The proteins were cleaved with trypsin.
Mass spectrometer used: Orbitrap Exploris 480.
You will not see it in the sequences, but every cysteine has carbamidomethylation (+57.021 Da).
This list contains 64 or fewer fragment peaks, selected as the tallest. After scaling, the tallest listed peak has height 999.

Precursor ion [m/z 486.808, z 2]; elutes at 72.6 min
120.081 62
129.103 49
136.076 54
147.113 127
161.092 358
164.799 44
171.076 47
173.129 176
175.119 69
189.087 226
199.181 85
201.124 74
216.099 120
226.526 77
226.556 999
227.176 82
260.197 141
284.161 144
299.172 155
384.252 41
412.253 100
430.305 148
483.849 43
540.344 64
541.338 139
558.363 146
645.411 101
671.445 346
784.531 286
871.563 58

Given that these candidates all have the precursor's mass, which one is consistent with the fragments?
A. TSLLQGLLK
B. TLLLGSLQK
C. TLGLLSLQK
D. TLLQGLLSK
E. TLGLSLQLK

Option A. b and y ions matched to peaks: 8 for A, 2 for B, 2 for C, 2 for D and 3 for E.

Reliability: 0.99
What each peak is:
147.113  y1
260.197  y2
430.305  y4
558.363  y5
671.445  y6
784.531  y7
871.563  y8
189.087  b2
129.103  y1-H2O
541.338  y5-NH3
384.252  y7-NH3 2+
171.076  b2-H2O
284.161  b3-H2O
161.092  a2
173.129  internal SL-CO
199.181  internal LL-CO
201.124  internal SL
227.176  internal LL
299.172  internal LQG
412.253  internal LLQG